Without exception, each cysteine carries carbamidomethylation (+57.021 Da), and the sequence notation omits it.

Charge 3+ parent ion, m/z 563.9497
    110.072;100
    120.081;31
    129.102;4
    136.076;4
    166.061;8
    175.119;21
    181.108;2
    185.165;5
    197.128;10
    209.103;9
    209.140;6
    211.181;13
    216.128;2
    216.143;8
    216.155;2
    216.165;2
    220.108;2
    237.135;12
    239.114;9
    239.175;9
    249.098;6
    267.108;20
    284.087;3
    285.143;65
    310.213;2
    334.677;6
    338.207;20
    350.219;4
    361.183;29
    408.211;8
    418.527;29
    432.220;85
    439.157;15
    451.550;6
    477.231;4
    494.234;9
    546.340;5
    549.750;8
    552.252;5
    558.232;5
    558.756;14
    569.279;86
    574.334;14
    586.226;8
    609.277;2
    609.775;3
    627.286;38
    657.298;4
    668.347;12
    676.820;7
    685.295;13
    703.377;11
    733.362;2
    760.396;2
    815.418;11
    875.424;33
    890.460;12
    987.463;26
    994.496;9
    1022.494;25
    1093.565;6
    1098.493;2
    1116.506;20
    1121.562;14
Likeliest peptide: [Gln->pyro-Glu]-QILVHEGDFVHAGER (very strong, 99%)
Molecular formula: C75H112N22O23 | Theoretical neutral mass: 1688.8271 Da | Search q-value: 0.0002 | Measured neutral mass: 1688.827 Da | Stretches of unproven order: Q1-I2, G13-E14
Marked peaks:
Imm-H: 110.072
Imm-F: 120.081
y1: 175.119
int. HA-CO: 181.108
a2: 197.128
int. HA: 209.103
int. VH-CO: 209.140
int. VH: 237.135
int. HE-CO: 239.114
int. HE-H2O: 249.098
int. HE: 267.108
y5 2+: 285.143
a3: 310.213
y6 2+: 334.677
b3: 338.207
int. LVH: 350.219
y3: 361.183
y7 2+: 408.211
y4: 432.220
int. HEGD: 439.157
y12 3+: 451.550
y9 2+: 494.234
a5: 546.340
y10-H2O 2+: 549.750
y5-NH3: 552.252
y10 2+: 558.756
y5: 569.279
b5: 574.334
y11 2+: 627.286
y6: 668.347
y12 2+: 676.820
b6: 703.377
y13 2+: 733.362
b7: 760.396
y7: 815.418
b8: 875.424
y9: 987.463
a9: 994.496
b9: 1022.494
a10: 1093.565
y10-H2O: 1098.493
y10: 1116.506
b10: 1121.562

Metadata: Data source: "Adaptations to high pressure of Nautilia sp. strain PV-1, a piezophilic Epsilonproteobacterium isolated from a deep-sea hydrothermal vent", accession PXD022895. Sample species: Nautilia sp. PV-1. Sample details: strain: PV-1; material: cells; genome: NZ_CP026530. Protein cleavage by trypsin. The measurements were made on Q Exactive HF.